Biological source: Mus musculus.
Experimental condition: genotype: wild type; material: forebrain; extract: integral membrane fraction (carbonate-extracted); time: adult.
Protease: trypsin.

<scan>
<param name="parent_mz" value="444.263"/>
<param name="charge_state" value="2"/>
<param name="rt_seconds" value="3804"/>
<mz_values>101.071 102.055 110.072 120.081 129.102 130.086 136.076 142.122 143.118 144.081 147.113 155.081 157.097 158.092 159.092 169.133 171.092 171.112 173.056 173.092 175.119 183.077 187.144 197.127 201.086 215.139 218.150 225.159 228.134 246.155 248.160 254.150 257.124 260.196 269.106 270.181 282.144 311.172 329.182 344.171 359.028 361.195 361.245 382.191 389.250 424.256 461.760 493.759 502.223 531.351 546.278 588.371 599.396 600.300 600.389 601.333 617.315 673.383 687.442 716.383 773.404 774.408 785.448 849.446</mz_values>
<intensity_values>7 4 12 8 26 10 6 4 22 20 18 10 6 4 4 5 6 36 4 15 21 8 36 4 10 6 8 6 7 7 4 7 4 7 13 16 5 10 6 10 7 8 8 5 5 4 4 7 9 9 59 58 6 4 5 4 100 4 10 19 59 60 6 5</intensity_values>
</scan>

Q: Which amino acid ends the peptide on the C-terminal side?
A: Residue: lysine (K).

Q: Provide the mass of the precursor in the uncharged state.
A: It is 886.511 Da, since (m/z − 1.00728) × 2 gives that value.

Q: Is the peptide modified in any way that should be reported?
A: No.

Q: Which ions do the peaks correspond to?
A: 147.113 = y1; 260.196 = y2; 361.245 = y3; 531.351 = y5; 588.371 = y6; 687.442 = y7; 201.086 = b2; 129.102 = y1-H2O; 130.086 = y1-NH3; 183.077 = b2-H2O; 282.144 = b3-H2O; 102.055 = a1; 173.092 = a2

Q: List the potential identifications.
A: EAVGGITIK
Chance of being right: 0.99
Also possible: none

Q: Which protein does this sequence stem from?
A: Metabotropic glutamate receptor 5 (Grm5, Q3UVX5), residues 319 to 327.

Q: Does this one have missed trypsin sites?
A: There are none.

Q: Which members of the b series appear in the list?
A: b2.